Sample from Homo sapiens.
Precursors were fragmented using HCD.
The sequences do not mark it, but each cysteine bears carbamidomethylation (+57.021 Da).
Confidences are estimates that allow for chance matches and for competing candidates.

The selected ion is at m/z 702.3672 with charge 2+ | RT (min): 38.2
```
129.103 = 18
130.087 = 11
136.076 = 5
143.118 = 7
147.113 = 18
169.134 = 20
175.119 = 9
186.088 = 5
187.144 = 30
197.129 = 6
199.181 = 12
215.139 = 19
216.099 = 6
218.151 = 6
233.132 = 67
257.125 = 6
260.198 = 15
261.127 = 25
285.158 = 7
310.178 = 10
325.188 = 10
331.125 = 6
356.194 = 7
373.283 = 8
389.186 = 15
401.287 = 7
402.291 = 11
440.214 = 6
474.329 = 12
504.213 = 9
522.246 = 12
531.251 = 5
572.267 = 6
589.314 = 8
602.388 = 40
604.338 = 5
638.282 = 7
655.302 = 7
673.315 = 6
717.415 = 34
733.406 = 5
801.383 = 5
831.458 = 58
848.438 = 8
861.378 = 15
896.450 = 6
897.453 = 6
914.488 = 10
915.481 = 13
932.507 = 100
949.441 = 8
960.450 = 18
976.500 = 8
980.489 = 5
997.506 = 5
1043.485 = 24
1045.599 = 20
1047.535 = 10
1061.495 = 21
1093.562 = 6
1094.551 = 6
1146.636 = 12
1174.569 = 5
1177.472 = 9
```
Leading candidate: [Carbamyl]-DVTITNDGATILK
Confidence in the match: 0.90
Mods: carbamylation on the N-terminus
Elemental formula: C59H102N16O23
Theoretical neutral mass: 1402.7304 Da
Precursor error: -7.5 ppm
Matched intensity: 42%
Cleavages seen: 10 of 12
Neutral mass: 1402.720 Da
Order taken from the database: D1-V2, G8-A9
What each peak is: 129.103 -> y(1)-H2O | 130.087 -> y(1)-NH3 | 147.113 -> y(1) | 260.198 -> y(2) | 331.125 -> int(TND) | 373.283 -> y(3) | 474.329 -> y(4) | 602.388 -> y(6) | 717.415 -> y(7) | 831.458 -> y(8) | 914.488 -> y(9)-H2O | 915.481 -> y(9)-NH3 | 932.507 -> y(9) | 1045.599 -> y(10) | 1146.636 -> y(11)